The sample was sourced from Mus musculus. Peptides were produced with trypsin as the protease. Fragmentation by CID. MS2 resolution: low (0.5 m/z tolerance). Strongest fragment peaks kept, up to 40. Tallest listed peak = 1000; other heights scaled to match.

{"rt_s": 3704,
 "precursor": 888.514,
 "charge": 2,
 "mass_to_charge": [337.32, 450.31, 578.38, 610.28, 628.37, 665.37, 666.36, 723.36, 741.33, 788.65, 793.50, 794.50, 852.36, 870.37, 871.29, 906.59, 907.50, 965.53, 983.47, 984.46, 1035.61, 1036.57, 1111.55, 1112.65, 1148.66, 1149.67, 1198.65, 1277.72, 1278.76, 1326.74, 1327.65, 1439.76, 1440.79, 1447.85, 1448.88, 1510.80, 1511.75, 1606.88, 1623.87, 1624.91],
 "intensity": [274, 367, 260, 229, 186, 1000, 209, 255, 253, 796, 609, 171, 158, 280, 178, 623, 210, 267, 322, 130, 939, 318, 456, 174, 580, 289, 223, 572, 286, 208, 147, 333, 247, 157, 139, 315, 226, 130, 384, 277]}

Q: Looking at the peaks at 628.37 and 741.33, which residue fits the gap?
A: The residue mass of leucine or isoleucine (L/I) is 113.08, which matches the gap of 112.96.

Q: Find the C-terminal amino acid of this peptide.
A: K = lysine.

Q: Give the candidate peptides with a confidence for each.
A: TVQGLEIELQSQLALK(+6.02) (confident)

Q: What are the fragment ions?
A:
y(3): 337.32
y(4): 450.31
y(5): 578.38
y(6): 665.37
y(7): 793.50
y(8): 906.59
y(9): 1035.61
y(10): 1148.66
y(11): 1277.72
y(13): 1447.85
y(14)^2: 788.65
b(6): 628.37
b(7): 741.33
b(8): 870.37
b(9): 983.47
b(10): 1111.55
b(11): 1198.65
b(12): 1326.74
b(13): 1439.76
b(14): 1510.80
b(15): 1623.87
b(6)-H2O: 610.28
b(7)-H2O: 723.36
b(8)-H2O: 852.36
b(9)-H2O: 965.53
b(15)-NH3: 1606.88
y(6)+i: 666.36
y(7)+i: 794.50
b(8)+i: 871.29
y(8)+i: 907.50
b(9)+i: 984.46
y(9)+i: 1036.57
b(10)+i: 1112.65
y(10)+i: 1149.67
y(11)+i: 1278.76
b(12)+i: 1327.65
b(13)+i: 1440.79
y(13)+i: 1448.88
b(14)+i: 1511.75
b(15)+i: 1624.91

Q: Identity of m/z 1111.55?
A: m/z: 1111.55 | Ion: b(10) | Description: the first 10 residues (TVQGLEIELQ), charge 1+

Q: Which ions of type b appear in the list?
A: b6, b7, b8, b9, b10, b11, b12, b13, b14 and b15.

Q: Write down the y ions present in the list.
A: y3, y4, y5, y6, y7, y8, y9, y10, y11, y13 and y14.

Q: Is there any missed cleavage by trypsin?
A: None.